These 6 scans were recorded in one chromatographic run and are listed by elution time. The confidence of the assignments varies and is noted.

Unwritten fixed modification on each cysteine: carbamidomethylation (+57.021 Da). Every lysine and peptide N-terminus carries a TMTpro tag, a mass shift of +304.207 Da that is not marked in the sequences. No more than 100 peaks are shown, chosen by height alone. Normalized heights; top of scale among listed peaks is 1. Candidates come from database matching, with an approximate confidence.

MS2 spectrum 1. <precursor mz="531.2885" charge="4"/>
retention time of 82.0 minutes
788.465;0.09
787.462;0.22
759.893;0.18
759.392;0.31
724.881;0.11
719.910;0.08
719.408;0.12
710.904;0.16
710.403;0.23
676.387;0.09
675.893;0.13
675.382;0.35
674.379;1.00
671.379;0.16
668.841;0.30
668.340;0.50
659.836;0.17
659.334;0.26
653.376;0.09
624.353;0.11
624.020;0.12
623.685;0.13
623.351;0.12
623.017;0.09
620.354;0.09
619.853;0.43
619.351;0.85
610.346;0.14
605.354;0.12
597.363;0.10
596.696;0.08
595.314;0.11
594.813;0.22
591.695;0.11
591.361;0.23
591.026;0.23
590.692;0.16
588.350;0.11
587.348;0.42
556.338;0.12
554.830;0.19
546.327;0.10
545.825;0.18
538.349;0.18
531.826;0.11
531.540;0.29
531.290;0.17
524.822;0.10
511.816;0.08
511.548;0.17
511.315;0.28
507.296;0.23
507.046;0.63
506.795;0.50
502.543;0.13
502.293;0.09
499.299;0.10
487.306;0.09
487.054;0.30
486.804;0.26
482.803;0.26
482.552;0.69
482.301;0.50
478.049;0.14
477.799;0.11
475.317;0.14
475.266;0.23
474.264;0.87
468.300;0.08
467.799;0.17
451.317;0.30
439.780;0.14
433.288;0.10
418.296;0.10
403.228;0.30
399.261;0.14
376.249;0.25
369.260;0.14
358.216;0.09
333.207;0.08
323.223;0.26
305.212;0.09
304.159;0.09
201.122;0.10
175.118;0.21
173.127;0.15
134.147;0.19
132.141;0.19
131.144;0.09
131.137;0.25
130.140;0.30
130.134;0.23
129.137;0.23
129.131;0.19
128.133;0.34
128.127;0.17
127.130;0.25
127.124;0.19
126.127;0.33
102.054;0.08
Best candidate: KQS[Phospho]SSEISLAVER
Certainty: 95%
Could also be: KQSS[Phospho]SEISLAVER, 5%
Chemical formula: C75[13C]14H155N20[15N]4O32P | Explained intensity: 65% | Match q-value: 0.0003 | Order taken from the database: S3-E6
Fragment assignments (first sequence): imm. E 102.05, reporter ion 126.13, reporter ion 127.12, reporter ion 127.13, reporter ion 128.13, reporter ion 128.13, reporter ion 129.13, reporter ion 129.14, reporter ion 130.13, reporter ion 130.14, reporter ion 131.14, reporter ion 131.14, reporter ion 132.14, reporter ion 134.15, int IS-CO 173.13, y(1) 175.12, int IS 201.12, y(2) 304.16, whole tag 305.21, b(1)++ 369.26, y(3) 403.23, b(2)++ 433.29, b(3)-H3PO4++ 467.80, b(3)-H3PO4++ iso1 468.30, y(4) 474.26, y(4) iso1 475.27, precursor-H3PO4++++ 506.80, precursor-H3PO4++++ iso1 507.05, precursor-H3PO4++++ iso2 507.30, b(4)-H3PO4++ 511.32, b(4)-H3PO4++ iso1 511.82, precursor++++ 531.29, precursor++++ iso1 531.54, b(5)-H3PO4++ 554.83, y(5) 587.35, y(5) iso1 588.35, b(5)-H2O++ 594.81, b(5)-H2O++ iso1 595.31, b(6)-H3PO4++ 619.35, b(6)-H3PO4++ iso1 619.85, b(6)-H3PO4++ iso2 620.35, b(6)-H2O++ 659.33, b(6)-H2O++ iso1 659.84, b(6)++ 668.34, b(6)++ iso1 668.84, y(6) 674.38, y(6) iso1 675.38, b(7)-H3PO4++ 675.89, y(6) iso2 676.39, b(8)-H3PO4++ 719.41, b(8)-H3PO4++ iso1 719.91, b(7)++ 724.88, b(8)-H2O++ 759.39, b(8)-H2O++ iso1 759.89, y(7) 787.46, y(7) iso1 788.47

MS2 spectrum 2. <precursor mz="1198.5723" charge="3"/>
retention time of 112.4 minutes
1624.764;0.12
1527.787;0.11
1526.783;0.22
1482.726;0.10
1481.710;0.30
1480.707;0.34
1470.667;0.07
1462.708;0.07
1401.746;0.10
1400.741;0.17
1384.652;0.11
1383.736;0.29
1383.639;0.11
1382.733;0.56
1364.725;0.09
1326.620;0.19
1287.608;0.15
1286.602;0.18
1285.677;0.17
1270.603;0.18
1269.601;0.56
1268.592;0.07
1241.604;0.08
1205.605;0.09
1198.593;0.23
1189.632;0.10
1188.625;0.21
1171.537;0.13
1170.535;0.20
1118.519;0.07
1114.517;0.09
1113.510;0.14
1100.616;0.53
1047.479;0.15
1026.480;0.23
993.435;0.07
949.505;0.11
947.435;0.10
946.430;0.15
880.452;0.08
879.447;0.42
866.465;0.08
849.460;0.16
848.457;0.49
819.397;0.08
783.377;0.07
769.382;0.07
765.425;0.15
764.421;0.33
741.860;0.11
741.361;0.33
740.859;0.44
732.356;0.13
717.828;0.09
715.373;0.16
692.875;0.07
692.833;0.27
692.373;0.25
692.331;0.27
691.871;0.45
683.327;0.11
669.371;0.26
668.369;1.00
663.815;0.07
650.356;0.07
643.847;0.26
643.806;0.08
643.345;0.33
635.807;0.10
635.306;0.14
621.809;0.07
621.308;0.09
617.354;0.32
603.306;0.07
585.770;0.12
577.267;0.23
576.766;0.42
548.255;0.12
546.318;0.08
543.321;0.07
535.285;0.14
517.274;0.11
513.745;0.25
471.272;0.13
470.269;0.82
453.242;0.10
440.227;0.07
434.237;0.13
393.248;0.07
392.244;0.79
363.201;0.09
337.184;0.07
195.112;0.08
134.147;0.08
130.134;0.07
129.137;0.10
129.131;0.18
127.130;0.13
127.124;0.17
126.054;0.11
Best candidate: SPGAFDM[Oxidation]SGVGGSLAESVGSPPPAATPT[Phospho]PTPPTR
Certainty: 90%
Chemical formula: C146[13C]7H243N38[15N]2O55PS | Explained intensity: 79% | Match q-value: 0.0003 | Order taken from the database: P2-G3, L14-V18, G19-S20, P23-A24, P27-T28, P29-T30, P31-R34
Fragment assignments: reporter ion 127.12, reporter ion 127.13, reporter ion 129.13, reporter ion 129.14, reporter ion 130.13, reporter ion 134.15, int PP 195.11, int PPAA 337.18, int PPPA 363.20, b(1) 392.24, b(1) iso1 393.25, int PPPAA 434.24, y(4)-NH3 453.24, y(4) 470.27, y(4) iso1 471.27, int PPPAAT 535.29, b(3) 546.32, b(4) 617.35, y(13)-H3PO4++ 643.35, y(12)++ 643.81, y(13)-H3PO4++ iso1 643.85, y(6)-H2O 650.36, y(6) 668.37, y(6) iso1 669.37, y(13)-H2O++ 683.33, y(14)-H3PO4++ 691.87, y(13)++ 692.33, y(14)-H3PO4++ iso1 692.37, y(13)++ iso1 692.83, y(14)-H3PO4++ iso2 692.88, y(14)++ 740.86, y(14)++ iso1 741.36, y(14)++ iso2 741.86, b(5) 764.42, b(5) iso1 765.43, y(8)-H3PO4 848.46, y(8)-H3PO4 iso1 849.46, b(6) 879.45, b(6) iso1 880.45, y(8) 946.43, y(8) iso1 947.44, y(9)-H3PO4 949.51, b(7) 1026.48, y(9) 1047.48, b(8) 1113.51, b(8) iso1 1114.52, y(10) 1118.52, b(9) 1170.54, b(9) iso1 1171.54, y(12)-H3PO4 1188.63, y(12)-H3PO4 iso1 1189.63, b(10)-CH4SO 1205.61, a(10) 1241.60, y(12)-H2O 1268.59, b(10) 1269.60, b(10) iso1 1270.60, y(13)-H3PO4 1285.68, y(12) 1286.60, y(12) iso1 1287.61, b(11) 1326.62, y(14)-H3PO4 1382.73, b(12) 1383.64, y(14)-H3PO4 iso1 1383.74, b(12) iso1 1384.65, y(14)-H2O 1462.71, b(13) 1470.67, y(14) 1480.71, y(14) iso1 1481.71, y(16)-H3PO4 1526.78, y(16)-H3PO4 iso1 1527.79, y(16) 1624.76

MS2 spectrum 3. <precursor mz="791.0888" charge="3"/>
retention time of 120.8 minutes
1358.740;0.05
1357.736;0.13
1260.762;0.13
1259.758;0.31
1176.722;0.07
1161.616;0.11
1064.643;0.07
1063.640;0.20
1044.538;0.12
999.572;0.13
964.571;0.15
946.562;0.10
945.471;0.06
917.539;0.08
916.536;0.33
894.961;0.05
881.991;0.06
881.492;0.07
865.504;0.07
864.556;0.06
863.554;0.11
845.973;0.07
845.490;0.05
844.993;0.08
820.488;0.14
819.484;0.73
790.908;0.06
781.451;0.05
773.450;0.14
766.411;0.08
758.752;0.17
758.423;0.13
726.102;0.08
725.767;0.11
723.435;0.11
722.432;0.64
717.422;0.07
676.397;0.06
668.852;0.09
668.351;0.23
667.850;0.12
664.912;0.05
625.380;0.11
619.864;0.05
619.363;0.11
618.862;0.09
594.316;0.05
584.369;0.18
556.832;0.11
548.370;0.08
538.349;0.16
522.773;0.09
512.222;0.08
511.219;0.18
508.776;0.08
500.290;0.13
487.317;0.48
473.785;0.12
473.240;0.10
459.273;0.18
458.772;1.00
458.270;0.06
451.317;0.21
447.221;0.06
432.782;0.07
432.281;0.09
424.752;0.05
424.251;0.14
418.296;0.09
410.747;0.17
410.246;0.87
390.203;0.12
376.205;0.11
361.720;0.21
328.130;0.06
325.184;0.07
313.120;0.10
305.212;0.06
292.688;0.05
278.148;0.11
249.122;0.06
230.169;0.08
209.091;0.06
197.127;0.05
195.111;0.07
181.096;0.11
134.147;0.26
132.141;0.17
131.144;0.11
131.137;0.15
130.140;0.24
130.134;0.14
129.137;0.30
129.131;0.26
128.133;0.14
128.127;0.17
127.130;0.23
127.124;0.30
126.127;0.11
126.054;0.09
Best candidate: IS[Phospho]PPPSVVLT[Phospho]PPPSSK
Certainty: 99%
Chemical formula: C90[13C]14H175N19[15N]4O34P2 | Explained intensity: 68% | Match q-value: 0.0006 | Order taken from the database: S2-V8, L9-T10
Fragment assignments: reporter ion 126.13, reporter ion 127.12, reporter ion 127.13, reporter ion 128.13, reporter ion 128.13, reporter ion 129.13, reporter ion 129.14, reporter ion 130.13, reporter ion 130.14, reporter ion 131.14, reporter ion 131.14, reporter ion 132.14, reporter ion 134.15, int PP 195.11, whole tag 305.21, y(4)++ 361.72, y(5)++ 410.25, y(5)++ iso1 410.75, b(1) 418.30, y(1) 451.32, y(6)++ 458.77, y(6)++ iso1 459.27, b(2)-H3PO4 487.32, y(7)-H3PO4++ 500.29, y(2) 538.35, y(8)-H3PO4++ 556.83, b(3)-H3PO4 584.37, y(3) 625.38, y(4) 722.43, y(4) iso1 723.44, precursor-H3PO4+++ 758.42, precursor-H3PO4+++ iso1 758.75, y(5) 819.48, y(5) iso1 820.49, y(14)-H3PO4++ 844.99, y(14)-H3PO4++ iso1 845.49, b(6)-H3PO4 865.50, y(6) 916.54, y(6) iso1 917.54, b(6)-H2O 945.47, b(7)-H3PO4 964.57, y(7)-H3PO4 999.57, b(7)-H2O 1044.54, b(8)-H3PO4 1063.64, b(8)-H3PO4 iso1 1064.64, b(8) 1161.62, b(9)-H3PO4 1176.72, b(10)-H3PO4 1357.74, b(10)-H3PO4 iso1 1358.74

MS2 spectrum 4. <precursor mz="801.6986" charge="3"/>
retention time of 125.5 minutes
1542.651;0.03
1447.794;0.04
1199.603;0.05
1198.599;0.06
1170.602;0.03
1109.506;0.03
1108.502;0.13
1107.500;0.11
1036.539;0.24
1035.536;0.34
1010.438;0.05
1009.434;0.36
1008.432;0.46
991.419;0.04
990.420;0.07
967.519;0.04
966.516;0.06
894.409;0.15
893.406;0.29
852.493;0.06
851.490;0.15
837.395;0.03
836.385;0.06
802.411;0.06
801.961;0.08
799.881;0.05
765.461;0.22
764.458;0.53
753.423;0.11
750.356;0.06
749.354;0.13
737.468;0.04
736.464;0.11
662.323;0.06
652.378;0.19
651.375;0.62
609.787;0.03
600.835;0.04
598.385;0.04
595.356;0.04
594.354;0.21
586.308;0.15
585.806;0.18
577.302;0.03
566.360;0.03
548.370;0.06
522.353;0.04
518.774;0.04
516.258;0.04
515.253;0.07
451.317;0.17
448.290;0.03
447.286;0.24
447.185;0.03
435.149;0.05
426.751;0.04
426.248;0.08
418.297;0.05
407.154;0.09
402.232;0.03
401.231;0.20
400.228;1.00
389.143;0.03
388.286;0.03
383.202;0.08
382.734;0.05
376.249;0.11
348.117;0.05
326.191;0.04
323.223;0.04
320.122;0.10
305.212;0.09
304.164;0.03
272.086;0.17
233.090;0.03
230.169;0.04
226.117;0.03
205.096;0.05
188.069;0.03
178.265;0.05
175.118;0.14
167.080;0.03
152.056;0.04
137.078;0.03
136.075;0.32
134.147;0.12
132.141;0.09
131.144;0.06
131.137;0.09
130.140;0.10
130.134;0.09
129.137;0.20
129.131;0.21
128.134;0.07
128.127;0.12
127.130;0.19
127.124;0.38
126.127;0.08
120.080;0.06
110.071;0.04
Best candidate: AAFGISDS[Phospho]YVDGSSFDPQR
Certainty: 99%
Chemical formula: C96[13C]7H153N24[15N]2O38P | Explained intensity: 81% | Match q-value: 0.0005 | Order taken from the database: S8-Y9, P17-Q18
Fragment assignments: imm. F 120.08, reporter ion 126.13, reporter ion 127.12, reporter ion 127.13, reporter ion 128.13, reporter ion 128.13, reporter ion 129.13, reporter ion 129.14, reporter ion 130.13, reporter ion 130.14, reporter ion 131.14, reporter ion 131.14, reporter ion 132.14, reporter ion 134.15, imm. Y 136.08, imm. Y iso1 137.08, y(1) 175.12, int FG 205.10, int PQ 226.12, whole tag 305.21, b(1) 376.25, y(3)-NH3 383.20, y(3) 400.23, y(3) iso1 401.23, y(3) iso2 402.23, int SFDP 447.19, b(2) 447.29, b(2) iso1 448.29, y(4) 515.25, y(4) iso1 516.26, a(3) 566.36, b(3) 594.35, b(3) iso1 595.36, b(4) 651.38, b(4) iso1 652.38, y(5) 662.32, a(5) 736.46, a(5) iso1 737.47, y(6) 749.35, y(6) iso1 750.36, b(5) 764.46, b(5) iso1 765.46, y(7) 836.39, y(7) iso1 837.40, b(6) 851.49, b(6) iso1 852.49, y(8) 893.41, y(8) iso1 894.41, b(7) 966.52, b(7) iso1 967.52, y(9)-H2O 990.42, y(9)-H2O iso1 991.42, y(9) 1008.43, y(9) iso1 1009.43, y(9) iso2 1010.44, b(8)-H3PO4 1035.54, b(8)-H3PO4 iso1 1036.54, y(10) 1107.50, y(10) iso1 1108.50, y(10) iso2 1109.51, b(9)-H3PO4 1198.60, b(9)-H3PO4 iso1 1199.60

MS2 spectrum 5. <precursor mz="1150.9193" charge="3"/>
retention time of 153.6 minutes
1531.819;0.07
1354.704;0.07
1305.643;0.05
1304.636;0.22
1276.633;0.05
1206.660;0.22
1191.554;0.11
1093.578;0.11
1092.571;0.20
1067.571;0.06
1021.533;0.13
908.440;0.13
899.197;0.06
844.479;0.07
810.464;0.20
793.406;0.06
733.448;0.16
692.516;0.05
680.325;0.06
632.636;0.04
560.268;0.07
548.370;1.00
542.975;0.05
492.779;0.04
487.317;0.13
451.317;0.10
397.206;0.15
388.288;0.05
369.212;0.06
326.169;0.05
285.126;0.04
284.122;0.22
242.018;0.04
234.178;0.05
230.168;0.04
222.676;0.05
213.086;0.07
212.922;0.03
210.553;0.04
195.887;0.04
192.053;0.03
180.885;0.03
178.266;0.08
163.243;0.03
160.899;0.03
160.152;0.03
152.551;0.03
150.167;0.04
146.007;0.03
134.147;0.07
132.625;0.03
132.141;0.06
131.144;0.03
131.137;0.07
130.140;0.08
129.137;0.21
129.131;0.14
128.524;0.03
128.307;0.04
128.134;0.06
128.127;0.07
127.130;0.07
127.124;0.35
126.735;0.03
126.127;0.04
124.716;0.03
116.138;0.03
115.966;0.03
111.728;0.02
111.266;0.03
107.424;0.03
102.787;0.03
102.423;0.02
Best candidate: LS[Phospho]PPEPGEIPIDAPDALYVACQGQPK
Certainty: 90%
Chemical formula: C139[13C]14H243N32[15N]4O49PS | Explained intensity: 75% | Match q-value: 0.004 | Order taken from the database: L1-E5, P6-E8, P10-L17, Y18-V19, C21-Q22, G23-Q24
Fragment assignments: reporter ion 126.13, reporter ion 127.12, reporter ion 127.13, reporter ion 128.13, reporter ion 128.13, reporter ion 129.13, reporter ion 129.14, reporter ion 130.14, reporter ion 131.14, reporter ion 131.14, reporter ion 132.14, reporter ion 134.15, int PD 213.09, int EPG 284.12, int EPG iso1 285.13, int PID 326.17, int PGEI 397.21, y(1) 451.32, b(2)-H3PO4 487.32, y(2) 548.37, int PDALY 560.27, y(4) 733.45, b(5)-H3PO4 810.46, y(5)-NH3 844.48, b(5) 908.44, y(6) 1021.53, y(7) 1092.57, y(7) iso1 1093.58, b(8) 1191.55, b(9)-H3PO4 1206.66, b(9) 1304.64, b(9) iso1 1305.64, y(9) 1354.70, b(12)-H3PO4 1531.82

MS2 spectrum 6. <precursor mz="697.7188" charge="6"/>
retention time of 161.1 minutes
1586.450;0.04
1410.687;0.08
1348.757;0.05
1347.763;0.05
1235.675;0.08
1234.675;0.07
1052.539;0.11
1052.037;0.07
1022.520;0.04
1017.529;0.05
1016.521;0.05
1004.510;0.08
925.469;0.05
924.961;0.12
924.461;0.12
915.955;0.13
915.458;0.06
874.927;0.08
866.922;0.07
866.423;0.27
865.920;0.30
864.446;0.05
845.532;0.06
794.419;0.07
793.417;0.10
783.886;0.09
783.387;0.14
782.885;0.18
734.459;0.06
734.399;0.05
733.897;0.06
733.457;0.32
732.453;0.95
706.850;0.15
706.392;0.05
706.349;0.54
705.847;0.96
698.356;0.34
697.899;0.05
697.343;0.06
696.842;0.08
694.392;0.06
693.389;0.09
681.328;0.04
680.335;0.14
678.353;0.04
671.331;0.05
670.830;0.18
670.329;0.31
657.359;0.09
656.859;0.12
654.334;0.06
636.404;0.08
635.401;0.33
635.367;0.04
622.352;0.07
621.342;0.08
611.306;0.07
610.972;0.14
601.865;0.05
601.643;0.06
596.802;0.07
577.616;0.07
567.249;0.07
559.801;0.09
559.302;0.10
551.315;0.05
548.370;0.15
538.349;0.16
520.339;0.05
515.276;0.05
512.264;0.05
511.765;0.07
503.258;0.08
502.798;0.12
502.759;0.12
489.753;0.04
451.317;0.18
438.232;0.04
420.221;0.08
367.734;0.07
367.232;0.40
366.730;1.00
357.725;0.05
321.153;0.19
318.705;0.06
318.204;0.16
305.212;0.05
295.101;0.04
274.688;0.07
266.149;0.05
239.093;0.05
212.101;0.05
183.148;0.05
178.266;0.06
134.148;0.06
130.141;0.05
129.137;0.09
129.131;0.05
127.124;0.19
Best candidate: RPESVGS[Phospho]LEAPGPSVIAAPPSGGGNLLQTLVLPPSK
Certainty: 75%
Could also be: RPES[Phospho]VGSLEAPGPSVIAAPPSGGGNLLQTLVLPPSK, 10%
Fragment assignments (first sequence): reporter ion 127.12, reporter ion 129.13, reporter ion 129.14, reporter ion 130.14, reporter ion 134.15, int APP 266.15, whole tag 305.21, y(3)++ 318.20, y(3)++ iso1 318.71, y(4)-H2O++ 357.73, y(4)++ 366.73, y(4)++ iso1 367.23, y(4)++ iso2 367.73, int PGPSV 438.23, y(1) 451.32, y(2)-H2O 520.34, y(2) 538.35, int PGPSVI 551.32, b(8)-H2O++ 596.80, b(9)-H3PO4++ 621.34, y(3) 635.40, y(3) iso1 636.40, b(10)-H3PO4++ 656.86, b(10)-H3PO4++ iso1 657.36, b(9)++ 670.33, b(9)++ iso1 670.83, b(9)++ iso2 671.33, b(10)++ 705.85, b(10)++ iso1 706.35, b(10)++ iso2 706.85, y(4) 732.45, y(4) iso1 733.46, b(12)-H3PO4++ 733.90, b(12)-H3PO4++ iso1 734.40, y(4) iso2 734.46, b(12)++ 782.89, b(12)++ iso1 783.39, b(12)++ iso2 783.89, y(5) 845.53, b(14)-H2O++ 865.92, b(14)-H2O++ iso1 866.42, b(14)-H2O++ iso2 866.92, b(14)++ 874.93, b(15)-H2O++ 915.46, b(15)-NH3++ 915.96, b(15)++ 924.46, b(15)++ iso1 924.96, b(15)++ iso2 925.47, b(17)++ 1016.52, b(18)++ 1052.04, b(18)++ iso1 1052.54, b(10) 1410.69

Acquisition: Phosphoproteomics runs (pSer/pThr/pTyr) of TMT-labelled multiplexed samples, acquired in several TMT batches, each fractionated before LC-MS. TMT-labelled peptides enriched for phosphopeptides (pS/pT/pY), fractionated, analysed by LC-MS with a 180 min gradient. Recorded for this sample: fraction: 1. The sample was digested using trypsin. The method of fragmentation was HCD.